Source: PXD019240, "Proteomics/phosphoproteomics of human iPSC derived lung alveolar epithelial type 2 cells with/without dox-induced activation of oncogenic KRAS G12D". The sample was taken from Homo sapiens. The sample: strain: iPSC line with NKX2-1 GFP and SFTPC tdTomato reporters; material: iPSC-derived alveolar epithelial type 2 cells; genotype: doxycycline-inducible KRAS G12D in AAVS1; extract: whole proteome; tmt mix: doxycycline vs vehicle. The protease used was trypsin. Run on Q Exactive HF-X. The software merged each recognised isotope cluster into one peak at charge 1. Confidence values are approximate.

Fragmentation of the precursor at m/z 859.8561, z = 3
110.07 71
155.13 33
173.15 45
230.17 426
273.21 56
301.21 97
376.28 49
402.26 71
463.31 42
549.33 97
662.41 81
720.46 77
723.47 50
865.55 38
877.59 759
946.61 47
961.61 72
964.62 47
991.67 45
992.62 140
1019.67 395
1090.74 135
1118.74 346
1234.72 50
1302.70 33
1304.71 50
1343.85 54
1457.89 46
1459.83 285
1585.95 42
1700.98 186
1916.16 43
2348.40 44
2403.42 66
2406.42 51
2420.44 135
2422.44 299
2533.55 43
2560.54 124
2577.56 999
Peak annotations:
y1 +K[TMT6plex]	376.28
y2 +S	463.31
y4 +GK[TMT6plex]	877.59
y5 +N[Deamidated]	992.62
y7 +NQ	1234.72
y9 +PQ	1459.83
y11 +K[TMT6plex]V	1916.16
b1 +[TMT6plex]-A	301.21
b2 +T	402.26
b3 +F	549.33
b4 +I	662.41
b5 +K[TMT6plex]	1019.67
b6 +V	1118.74
b8 +PQ	1343.85
b9 +N	1457.89
b10 +Q	1585.95
b11 +N[Deamidated]	1700.98
a1	273.21
a5	991.67
a6	1090.74
precursor	2577.56
whole tag	230.17
First choice: [TMT6plex]-ATFIK[TMT6plex]VPQNQN[Deamidated]GK[TMT6plex]SK[TMT6plex] (prob. 0.99)
Chemical formula: C105[13C]16H201N25[15N]4O31
Theoretical neutral mass: 2576.5461 Da
Error: +0.1 ppm
Explained intensity: 77%
Backbone bonds with an ion: 12 of 14
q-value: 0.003